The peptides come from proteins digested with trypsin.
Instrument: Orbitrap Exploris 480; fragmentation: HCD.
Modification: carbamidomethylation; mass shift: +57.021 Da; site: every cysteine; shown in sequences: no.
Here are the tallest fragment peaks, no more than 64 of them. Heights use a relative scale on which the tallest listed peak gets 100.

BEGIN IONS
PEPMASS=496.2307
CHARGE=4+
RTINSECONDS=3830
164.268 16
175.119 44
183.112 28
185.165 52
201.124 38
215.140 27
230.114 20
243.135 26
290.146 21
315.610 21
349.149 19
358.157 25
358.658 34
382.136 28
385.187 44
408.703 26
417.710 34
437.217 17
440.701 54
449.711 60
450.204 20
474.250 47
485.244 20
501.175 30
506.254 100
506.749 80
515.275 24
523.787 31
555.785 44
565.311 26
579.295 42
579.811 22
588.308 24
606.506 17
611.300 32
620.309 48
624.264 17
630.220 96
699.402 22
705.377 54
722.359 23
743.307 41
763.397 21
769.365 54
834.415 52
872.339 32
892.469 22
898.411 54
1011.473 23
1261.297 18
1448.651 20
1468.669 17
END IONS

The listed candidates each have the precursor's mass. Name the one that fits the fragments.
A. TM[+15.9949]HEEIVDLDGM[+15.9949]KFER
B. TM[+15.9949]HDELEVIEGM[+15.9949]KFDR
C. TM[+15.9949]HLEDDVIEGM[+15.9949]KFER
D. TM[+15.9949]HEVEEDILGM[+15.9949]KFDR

The answer is B, TM[+15.9949]HDELEVIEGM[+15.9949]KFDR.

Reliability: 99%
Peaks accounted for: 175.12 = y1, 290.15 = y2, 437.22 = y3, 565.31 = y4, 769.37 = y6, 385.19 = y6++, 898.41 = y7, 449.71 = y7++, 506.25 = y8++, 555.79 = y9++, 620.31 = y10++, 501.18 = b4, 630.22 = b5, 315.61 = b5++, 743.31 = b6, 872.34 = b7, 834.42 = y7-CH4SO, 417.71 = y7-CH4SO++, 440.70 = y7-H2O++, 474.25 = y8-CH4SO++, 523.79 = y9-CH4SO++, 588.31 = y10-CH4SO++, 611.30 = y10-H2O++, 358.16 = a3, 215.14 = int(EL-CO), 243.14 = int(EL), 382.14 = int(HDE)